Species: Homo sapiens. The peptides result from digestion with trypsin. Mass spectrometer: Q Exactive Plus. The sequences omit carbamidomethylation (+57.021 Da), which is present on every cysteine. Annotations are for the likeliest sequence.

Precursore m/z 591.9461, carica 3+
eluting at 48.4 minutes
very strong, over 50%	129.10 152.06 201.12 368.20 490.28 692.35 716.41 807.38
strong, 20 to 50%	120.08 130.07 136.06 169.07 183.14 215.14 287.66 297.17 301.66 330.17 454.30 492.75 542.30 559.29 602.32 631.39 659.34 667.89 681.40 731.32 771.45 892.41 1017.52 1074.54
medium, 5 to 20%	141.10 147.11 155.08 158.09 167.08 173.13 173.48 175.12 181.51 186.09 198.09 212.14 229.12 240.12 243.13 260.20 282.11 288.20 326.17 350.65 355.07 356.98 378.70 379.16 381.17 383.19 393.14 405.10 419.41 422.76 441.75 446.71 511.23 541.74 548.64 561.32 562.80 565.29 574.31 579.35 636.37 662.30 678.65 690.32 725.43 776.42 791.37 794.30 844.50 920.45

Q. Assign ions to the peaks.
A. F immonium at 120.08, y1-17 at 158.09, y1 at 175.12, b3-98 at 297.17, b6-98^2+ at 301.66, int. PLD at 326.17, b7-98^2+ at 330.17, b6^2+ at 350.65, b4-98 at 368.20, b8-98^2+ at 378.70, b7^2+ at 379.16, int. GPLD at 383.19, y4 at 490.28, b10-98^2+ at 492.75, b10^2+ at 541.74, precursor-98^3+ at 559.29, y5 at 561.32, b6-98 at 602.32, b7-98 at 659.34, y6 at 692.35, y7 at 807.38, y8 at 920.45, y9 at 1017.52, y10 at 1074.54

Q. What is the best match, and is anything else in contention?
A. RAS(ph)APHGPLDMAPFAR [near certain]

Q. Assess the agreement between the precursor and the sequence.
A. The calculated m/z is 591.9467, so the error is -1.0 ppm.

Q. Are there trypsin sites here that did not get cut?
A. The number of missed sites is 1: after R1.

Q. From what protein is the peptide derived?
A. Sesquipedalian-1 (PHETA1, Q8N4B1), residues 211 to 226.